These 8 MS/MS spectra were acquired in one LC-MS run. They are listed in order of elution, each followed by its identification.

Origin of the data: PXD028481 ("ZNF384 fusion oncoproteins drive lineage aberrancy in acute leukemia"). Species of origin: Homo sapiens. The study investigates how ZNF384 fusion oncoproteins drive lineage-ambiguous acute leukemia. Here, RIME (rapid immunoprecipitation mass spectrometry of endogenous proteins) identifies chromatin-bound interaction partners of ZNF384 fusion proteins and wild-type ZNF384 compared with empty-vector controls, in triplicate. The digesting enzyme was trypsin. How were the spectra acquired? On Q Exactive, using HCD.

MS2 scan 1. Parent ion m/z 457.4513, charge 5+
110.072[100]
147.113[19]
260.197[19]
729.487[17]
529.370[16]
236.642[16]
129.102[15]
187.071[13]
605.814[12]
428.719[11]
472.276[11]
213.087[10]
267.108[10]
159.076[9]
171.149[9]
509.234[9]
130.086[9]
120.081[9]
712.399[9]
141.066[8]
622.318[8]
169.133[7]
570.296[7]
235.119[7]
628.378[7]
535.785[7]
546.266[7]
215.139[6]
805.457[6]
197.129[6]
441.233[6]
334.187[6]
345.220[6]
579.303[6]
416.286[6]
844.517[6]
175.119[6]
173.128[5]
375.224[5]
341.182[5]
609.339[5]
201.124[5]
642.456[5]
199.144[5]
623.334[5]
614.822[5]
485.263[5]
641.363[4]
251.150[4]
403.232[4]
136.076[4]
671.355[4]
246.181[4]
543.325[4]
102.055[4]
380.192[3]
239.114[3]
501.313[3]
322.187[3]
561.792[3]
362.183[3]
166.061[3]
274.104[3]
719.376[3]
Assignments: 147.113 = y1 | 260.197 = y2 | 375.224 = y3 | 472.276 = y4 | 236.642 = y4^2 | 609.339 = y5 | 805.457 = y7 | 403.232 = y7^2 | 267.108 = b2 | 380.192 = b3 | 509.234 = b4 | 622.318 = b5 | 719.376 = b6 | 428.719 = b7^2 | 485.263 = b8^2 | 535.785 = b9^2 | 579.303 = b10^2 | 614.822 = b11^2 | 671.355 = b12^2 | 129.102 = y1-H2O | 130.086 = y1-NH3 | 362.183 = b3-H2O | 570.296 = b10-H2O^2 | 605.814 = b11-H2O^2 | 239.114 = a2 | 141.066 = internal SA-H2O | 159.076 = internal SA | 169.133 = internal PV-CO | 197.129 = internal PV | 213.087 = internal PD | 215.139 = internal LT | 235.119 = internal PH | 251.150 = internal HL | 322.187 = internal ALH | 334.187 = internal HPV | 546.266 = internal PVHPD | 102.055 = imm. E | 110.072 = imm. H
Top hit: HELELPHLTSALHPVHPDIK
Match probability: 0.99
Observed mass: 2282.220 Da

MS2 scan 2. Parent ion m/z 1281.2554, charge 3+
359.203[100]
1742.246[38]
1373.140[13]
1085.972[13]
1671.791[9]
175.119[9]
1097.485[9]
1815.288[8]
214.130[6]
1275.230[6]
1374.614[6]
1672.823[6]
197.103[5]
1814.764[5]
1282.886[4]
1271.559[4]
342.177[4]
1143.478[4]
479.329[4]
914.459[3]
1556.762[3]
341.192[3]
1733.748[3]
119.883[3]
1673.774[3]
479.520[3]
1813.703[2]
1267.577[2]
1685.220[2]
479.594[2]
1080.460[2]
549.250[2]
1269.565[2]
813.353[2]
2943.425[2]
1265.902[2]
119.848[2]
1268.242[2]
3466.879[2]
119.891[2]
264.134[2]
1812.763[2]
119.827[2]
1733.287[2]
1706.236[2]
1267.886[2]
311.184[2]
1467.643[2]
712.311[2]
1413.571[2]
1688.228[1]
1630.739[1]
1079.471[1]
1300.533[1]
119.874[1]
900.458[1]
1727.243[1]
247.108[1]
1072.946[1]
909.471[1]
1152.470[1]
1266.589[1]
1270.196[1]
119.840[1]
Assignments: 175.119 = y1 | 359.203 = y3 | 1097.485 = y10 | 549.250 = y10^2 | 1413.571 = y14 | 1085.972 = y21^2 | 1143.478 = y22^2 | 1630.739 = y33^2 | 214.130 = b2 | 311.184 = b3 | 1556.762 = b17 | 1671.791 = b18 | 914.459 = b19^2 | 1373.140 = b29^2 | 1742.246 = b36^2 | 341.192 = y3-H2O | 342.177 = y3-NH3 | 1079.471 = y10-H2O | 1080.460 = y10-NH3 | 1812.763 = y18-H2O | 1813.703 = y18-NH3 | 197.103 = b2-NH3 | 1733.287 = b36-H2O^2 | 1733.748 = b36-NH3^2 | 1275.230 = prec-H2O^3
Top hit: GRPASLAGAQFGGSGLEDRPSSGSWGSGDQSSSSFDPSR
Match probability: 0.90
Observed mass: 3840.744 Da

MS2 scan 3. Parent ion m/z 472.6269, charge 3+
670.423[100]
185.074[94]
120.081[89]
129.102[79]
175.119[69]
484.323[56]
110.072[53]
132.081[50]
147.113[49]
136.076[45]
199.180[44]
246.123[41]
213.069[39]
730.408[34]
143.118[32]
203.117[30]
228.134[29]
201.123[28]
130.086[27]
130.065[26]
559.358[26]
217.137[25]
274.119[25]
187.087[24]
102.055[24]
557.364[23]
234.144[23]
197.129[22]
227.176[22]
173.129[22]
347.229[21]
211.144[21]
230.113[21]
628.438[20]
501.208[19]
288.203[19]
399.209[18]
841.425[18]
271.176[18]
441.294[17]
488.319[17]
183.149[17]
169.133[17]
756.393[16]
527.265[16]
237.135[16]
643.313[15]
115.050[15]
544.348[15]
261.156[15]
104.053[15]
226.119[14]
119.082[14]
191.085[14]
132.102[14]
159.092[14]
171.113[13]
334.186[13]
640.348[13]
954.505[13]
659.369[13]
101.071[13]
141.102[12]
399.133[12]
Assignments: 147.113 = y1 | 234.144 = y2 | 347.229 = y3 | 557.364 = y5 | 211.144 = b2 | 129.102 = y1-H2O | 130.086 = y1-NH3 | 183.149 = a2 | 110.072 = imm. H
Top hit: LPVHVVVDPILSK
Match probability: 0.90
Observed mass: 1414.859 Da

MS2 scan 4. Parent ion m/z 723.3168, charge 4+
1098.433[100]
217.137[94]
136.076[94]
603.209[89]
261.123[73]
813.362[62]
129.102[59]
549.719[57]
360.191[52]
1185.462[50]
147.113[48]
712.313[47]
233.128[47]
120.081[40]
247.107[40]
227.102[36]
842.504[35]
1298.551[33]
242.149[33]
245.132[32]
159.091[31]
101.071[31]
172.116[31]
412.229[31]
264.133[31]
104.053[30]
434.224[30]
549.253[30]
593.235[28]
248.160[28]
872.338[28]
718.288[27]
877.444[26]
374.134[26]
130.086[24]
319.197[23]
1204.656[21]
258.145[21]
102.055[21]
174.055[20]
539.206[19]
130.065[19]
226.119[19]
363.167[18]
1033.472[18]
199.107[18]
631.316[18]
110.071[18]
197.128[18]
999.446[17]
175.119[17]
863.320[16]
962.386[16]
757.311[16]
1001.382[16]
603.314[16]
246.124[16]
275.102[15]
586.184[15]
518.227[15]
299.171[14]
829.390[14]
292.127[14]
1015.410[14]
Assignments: 147.113 = y1 | 412.229 = y3 | 264.133 = y4^2 | 757.311 = y6 | 872.338 = y7 | 1001.382 = y8 | 1098.433 = y9 | 549.719 = y9^2 | 1185.462 = y10 | 593.235 = y10^2 | 1298.551 = y11 | 245.132 = b2 | 518.227 = b5 | 631.316 = b6 | 129.102 = y1-H2O | 130.086 = y1-NH3 | 258.145 = y2-NH3 | 217.137 = a2 | 603.314 = a6 | 360.191 = internal PYV | 603.209 = internal PEM(ox)ND | 101.071 = imm. Q | 102.055 = imm. E | 104.053 = imm. M | 110.071 = imm. H | 136.076 = imm. Y
Top hit: MLESGLPEM(ox)NDPYVLSPEDDDDHQK
Match probability: 0.98
Observed mass: 2889.238 Da

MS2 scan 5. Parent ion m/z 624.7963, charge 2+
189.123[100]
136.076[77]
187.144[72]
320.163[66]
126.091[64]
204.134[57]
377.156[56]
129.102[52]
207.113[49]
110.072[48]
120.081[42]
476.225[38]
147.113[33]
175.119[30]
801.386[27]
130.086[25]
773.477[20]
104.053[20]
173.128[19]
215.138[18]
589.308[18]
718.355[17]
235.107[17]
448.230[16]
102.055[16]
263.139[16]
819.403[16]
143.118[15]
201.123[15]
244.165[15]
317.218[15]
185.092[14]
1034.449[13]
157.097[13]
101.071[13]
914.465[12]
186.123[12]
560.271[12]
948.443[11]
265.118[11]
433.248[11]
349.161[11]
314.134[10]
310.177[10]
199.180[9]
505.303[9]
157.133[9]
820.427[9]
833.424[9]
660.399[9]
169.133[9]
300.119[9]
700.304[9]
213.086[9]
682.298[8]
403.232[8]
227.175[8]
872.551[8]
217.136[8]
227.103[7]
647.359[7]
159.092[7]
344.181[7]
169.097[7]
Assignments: 147.113 = y1 | 310.177 = y2 | 560.271 = y4 | 1034.449 = y8 | 215.138 = b2 | 129.102 = y1-H2O | 130.086 = y1-NH3 | 187.144 = a2 | 104.053 = imm. M | 136.076 = imm. Y
Top hit: TLDDMISYYK
Match probability: 0.90
Observed mass: 1247.578 Da

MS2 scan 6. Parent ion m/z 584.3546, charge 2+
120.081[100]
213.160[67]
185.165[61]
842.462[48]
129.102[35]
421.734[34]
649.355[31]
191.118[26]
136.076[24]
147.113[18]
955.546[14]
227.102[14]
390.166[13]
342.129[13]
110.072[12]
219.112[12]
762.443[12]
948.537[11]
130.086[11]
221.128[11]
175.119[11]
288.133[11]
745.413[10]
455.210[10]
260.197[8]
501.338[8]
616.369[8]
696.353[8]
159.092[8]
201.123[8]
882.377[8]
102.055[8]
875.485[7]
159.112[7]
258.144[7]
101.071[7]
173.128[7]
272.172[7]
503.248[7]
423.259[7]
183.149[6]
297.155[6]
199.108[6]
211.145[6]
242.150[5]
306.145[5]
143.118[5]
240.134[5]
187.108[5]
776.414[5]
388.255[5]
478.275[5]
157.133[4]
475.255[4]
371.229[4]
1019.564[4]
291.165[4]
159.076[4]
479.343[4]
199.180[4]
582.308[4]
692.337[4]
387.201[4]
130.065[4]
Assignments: 147.113 = y1 | 260.197 = y2 | 388.255 = y3 | 501.338 = y4 | 616.369 = y5 | 745.413 = y6 | 842.462 = y7 | 421.734 = y7^2 | 955.546 = y8 | 478.275 = y8^2 | 213.160 = b2 | 129.102 = y1-H2O | 130.086 = y1-NH3 | 371.229 = y3-NH3 | 649.355 = b6-H2O | 762.443 = b7-H2O | 185.165 = a2 | 183.149 = internal LP-CO | 199.108 = internal PE-CO | 211.145 = internal LP | 227.102 = internal PE | 242.150 = internal LQ | 342.129 = internal PED | 455.210 = internal LPED | 696.353 = internal PEDLQL | 101.071 = imm. Q | 102.055 = imm. E
Top hit: IVLPEDLQLK
Match probability: 0.99
Observed mass: 1166.695 Da

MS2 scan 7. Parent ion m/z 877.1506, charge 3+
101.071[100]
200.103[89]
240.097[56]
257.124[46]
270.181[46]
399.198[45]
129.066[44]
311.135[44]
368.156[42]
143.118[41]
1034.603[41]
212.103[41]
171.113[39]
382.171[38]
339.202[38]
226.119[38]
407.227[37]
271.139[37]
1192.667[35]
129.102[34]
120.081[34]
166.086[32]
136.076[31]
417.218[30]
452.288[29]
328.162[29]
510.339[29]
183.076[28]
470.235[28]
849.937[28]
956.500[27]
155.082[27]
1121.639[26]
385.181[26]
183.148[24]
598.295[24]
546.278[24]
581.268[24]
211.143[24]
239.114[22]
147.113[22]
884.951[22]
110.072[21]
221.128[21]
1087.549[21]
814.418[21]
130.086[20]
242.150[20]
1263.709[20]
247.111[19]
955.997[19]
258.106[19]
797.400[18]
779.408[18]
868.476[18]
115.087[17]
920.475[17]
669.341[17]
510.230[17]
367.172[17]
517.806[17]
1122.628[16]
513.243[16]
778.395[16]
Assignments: 147.113 = y1 | 510.339 = y4 | 1034.603 = y9 | 517.806 = y9^2 | 1121.639 = y10 | 1192.667 = y11 | 1263.709 = y12 | 171.113 = b2 | 270.181 = b3 | 417.218 = b4 | 129.102 = y1-H2O | 130.086 = y1-NH3 | 143.118 = a2 | 271.139 = internal QAA | 339.202 = internal PLQ | 452.288 = internal PLQL | 101.071 = imm. Q | 110.072 = imm. H
Top hit: AVVM(ox)PLQLIQEQAASPNAEIHILK
Match probability: 0.90
Observed mass: 2628.430 Da

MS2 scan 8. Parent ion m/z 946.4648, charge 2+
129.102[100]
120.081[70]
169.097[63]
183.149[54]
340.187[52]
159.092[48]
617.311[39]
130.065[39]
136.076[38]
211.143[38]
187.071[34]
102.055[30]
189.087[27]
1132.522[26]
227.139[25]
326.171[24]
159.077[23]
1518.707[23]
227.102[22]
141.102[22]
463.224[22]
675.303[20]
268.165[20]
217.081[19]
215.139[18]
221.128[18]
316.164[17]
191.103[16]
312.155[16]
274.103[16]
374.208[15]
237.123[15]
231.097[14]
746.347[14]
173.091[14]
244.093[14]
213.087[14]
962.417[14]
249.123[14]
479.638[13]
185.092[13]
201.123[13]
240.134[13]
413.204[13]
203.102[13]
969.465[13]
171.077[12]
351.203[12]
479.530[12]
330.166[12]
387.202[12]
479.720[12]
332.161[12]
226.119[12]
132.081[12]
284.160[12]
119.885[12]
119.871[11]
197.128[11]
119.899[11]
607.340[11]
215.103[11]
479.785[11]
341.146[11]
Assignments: 463.224 = y5 | 675.303 = y7 | 746.347 = y8 | 962.417 = y10 | 1132.522 = y12 | 1518.707 = y16 | 227.139 = b2 | 374.208 = b3 | 332.161 = y3-NH3 | 102.055 = imm. E | 120.081 = imm. F
Top hit: (ac)-ALFPAFAGLSEAPDGGSSR
Match probability: 0.90
Observed mass: 1890.915 Da